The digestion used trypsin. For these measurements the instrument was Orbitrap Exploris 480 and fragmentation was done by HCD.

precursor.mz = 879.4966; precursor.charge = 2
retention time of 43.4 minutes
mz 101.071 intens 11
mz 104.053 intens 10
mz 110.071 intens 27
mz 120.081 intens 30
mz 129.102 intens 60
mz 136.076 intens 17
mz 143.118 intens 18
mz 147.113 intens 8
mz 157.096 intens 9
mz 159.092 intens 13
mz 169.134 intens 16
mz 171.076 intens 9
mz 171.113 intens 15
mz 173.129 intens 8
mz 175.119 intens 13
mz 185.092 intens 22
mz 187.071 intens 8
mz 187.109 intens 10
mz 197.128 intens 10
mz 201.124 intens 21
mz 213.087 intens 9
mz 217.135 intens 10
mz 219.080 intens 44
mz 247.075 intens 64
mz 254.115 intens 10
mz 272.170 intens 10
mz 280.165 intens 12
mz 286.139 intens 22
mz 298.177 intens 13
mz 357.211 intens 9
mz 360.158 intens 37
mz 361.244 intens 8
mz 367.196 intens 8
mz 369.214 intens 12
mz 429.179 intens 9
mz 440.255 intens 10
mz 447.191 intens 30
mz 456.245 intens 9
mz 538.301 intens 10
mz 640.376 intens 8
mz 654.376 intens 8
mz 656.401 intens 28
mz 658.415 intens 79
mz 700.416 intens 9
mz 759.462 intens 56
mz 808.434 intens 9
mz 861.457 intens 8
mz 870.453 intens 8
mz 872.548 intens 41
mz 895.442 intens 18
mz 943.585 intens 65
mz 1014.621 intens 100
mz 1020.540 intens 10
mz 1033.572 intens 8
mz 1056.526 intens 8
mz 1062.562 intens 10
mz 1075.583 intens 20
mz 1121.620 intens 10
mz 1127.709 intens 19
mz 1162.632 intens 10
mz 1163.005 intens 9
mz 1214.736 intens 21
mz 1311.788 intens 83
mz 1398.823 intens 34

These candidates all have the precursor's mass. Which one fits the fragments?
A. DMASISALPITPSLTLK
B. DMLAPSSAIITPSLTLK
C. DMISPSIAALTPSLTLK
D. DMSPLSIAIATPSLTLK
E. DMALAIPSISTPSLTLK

The answer is C, DMISPSIAALTPSLTLK. Matches (b and y ions) = 6 for A, 8 for B, 15 for C, 9 for D and 5 for E.

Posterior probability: 90%
Fragment assignments:
mz,ion
104.053,imm. M
129.102,y1-H2O
147.113,y1
157.096,int SP-CO
173.129,int IS-CO
185.092,int SP
201.124,int IS
219.080,a2
247.075,b2
280.165,int ISP-H2O
286.139,int TPS
298.177,int ISP
357.211,int AALT
360.158,b3
361.244,y3
369.214,int PSIA
429.179,b4-H2O
447.191,b4
656.401,y13^2+
658.415,y6
759.462,y7
872.548,y8
943.585,y9
1014.621,y10
1127.709,y11
1214.736,y12
1311.788,y13
1398.823,y14